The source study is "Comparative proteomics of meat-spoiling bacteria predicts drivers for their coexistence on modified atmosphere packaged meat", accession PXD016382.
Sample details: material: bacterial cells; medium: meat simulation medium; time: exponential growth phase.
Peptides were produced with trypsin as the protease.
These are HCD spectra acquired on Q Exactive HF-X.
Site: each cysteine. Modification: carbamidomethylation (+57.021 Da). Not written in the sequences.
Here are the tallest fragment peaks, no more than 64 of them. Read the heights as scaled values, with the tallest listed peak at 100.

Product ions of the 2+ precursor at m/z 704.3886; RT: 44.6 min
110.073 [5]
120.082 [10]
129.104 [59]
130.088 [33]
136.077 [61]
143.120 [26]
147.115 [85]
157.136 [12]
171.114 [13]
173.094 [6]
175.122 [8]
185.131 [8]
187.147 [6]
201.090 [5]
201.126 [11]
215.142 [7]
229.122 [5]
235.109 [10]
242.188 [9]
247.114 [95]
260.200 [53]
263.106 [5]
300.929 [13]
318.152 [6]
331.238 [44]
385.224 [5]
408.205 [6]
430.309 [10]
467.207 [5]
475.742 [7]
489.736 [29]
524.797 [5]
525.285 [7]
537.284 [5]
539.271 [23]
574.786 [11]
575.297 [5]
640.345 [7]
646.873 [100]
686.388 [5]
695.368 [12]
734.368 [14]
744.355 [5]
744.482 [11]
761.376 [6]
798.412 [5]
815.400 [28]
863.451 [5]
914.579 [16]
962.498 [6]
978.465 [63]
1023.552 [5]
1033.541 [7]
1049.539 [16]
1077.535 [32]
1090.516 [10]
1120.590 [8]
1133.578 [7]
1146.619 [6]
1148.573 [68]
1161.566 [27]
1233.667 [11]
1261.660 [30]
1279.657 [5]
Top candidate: DLRETEAYVALK 0.99
Chemical formula: C62H102N16O21; Calculated monoisotopic mass: 1406.7405 Da; Precursor mass error: +15.7 ppm; Share of listed intensity explained: 72%; Backbone bonds with an ion: 9 of 11; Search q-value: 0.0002; From protein: UPF0342 protein RAK27_15575 (RAK27_15575, A0AAW9JTA1); Taxon: Carnobacterium maltaromaticum; Precursor neutral mass: 1406.763 Da; Stretches of unproven order: E4-E6
Identified fragments:
646.87	y11++
147.12	y1
1148.57	b10
978.47	b8
136.08	immonium Y
129.10	y1-H2O
260.20	y2
331.24	y3
130.09	y1-NH3
1077.54	b9
1261.66	b11
489.74	b8++
815.40	b7
143.12	int(VA-CO)
539.27	b9++
1049.54	a9
171.11	int(VA)
157.14	int(AL-CO)
1233.67	a11
201.13	a2
574.79	b10++
235.11	int(AY)
430.31	y4
242.19	y2-H2O
185.13	int(AL)
173.09	int(EA-CO)
408.21	b7++
201.09	int(EA)
744.36	b6
229.12	b2
1023.55	y9
385.22	b3